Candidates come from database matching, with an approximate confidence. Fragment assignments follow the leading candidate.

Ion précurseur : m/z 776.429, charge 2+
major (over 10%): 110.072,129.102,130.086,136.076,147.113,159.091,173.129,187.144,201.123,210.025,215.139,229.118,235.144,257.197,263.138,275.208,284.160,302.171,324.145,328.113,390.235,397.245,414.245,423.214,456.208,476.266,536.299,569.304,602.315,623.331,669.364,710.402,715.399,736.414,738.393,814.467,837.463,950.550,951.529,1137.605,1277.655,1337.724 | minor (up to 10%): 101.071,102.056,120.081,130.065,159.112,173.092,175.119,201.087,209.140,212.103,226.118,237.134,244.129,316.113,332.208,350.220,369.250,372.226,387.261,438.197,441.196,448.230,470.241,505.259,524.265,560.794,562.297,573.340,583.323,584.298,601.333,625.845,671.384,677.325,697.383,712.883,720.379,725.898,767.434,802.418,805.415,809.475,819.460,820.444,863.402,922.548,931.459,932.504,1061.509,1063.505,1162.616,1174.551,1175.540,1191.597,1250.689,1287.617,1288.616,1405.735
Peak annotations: y1 +K = 147.113, y2 +K = 275.208, y3 +D = 390.235, y4 +D = 505.259, y5 +P = 602.315, y6 +L = 715.399, y7 +V = 814.467, y8 +H = 951.529, y8++ = 476.266, y9 +W = 1137.605, y9++ = 569.304, y10 +I = 1250.689, y10++ = 625.845, y11 +S = 1337.724, y11++ = 669.364, b2 +TI = 215.139, b3 +S = 302.171, b5 +IW = 601.333, b6 +H = 738.393, b7 +V = 837.463, b8 +L = 950.550, b10 +PD = 1162.616, b11 +D = 1277.655, b12 +K = 1405.735, y1-H2O = 129.102, y1-NH3 = 130.086, y2-H2O = 257.197, y3-H2O = 372.226, y5-H2O = 584.298, y6-H2O = 697.383, y9-NH3++ = 560.794, b3-H2O = 284.160, b4-H2O = 397.245, b5-H2O = 583.323, b6-H2O = 720.379, a2 = 187.144, a5 = 573.340, a6 = 710.402, a8 = 922.548, internal-IS-CO = 173.129, internal-IS = 201.123, internal-HV-CO = 209.140, internal-HV = 237.134, internal-DK = 244.129, internal-WH = 324.145, internal-PDD = 328.113, internal-HVL = 350.220, internal-WHV = 423.214, internal-LPDD = 441.196, internal-PDDK = 456.208, internal-SIWH = 524.265, internal-IWHV = 536.299, Imm-H = 110.072, Imm-W = 159.091
Top candidate: TISIWHVLPDDKK, probability 99%
Modified residues: none; Formula: C72H114N18O20; Calculated monoisotopic mass: 1550.8457 Da; Share of listed intensity explained: 78%; Bond coverage: 11 of 12; Measured neutral mass: 1550.843 Da; Stretches of unproven order: T1-I2

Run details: Origin (species): Homo sapiens. Protease for the digest: trypsin. The spectra were recorded with HCD fragmentation.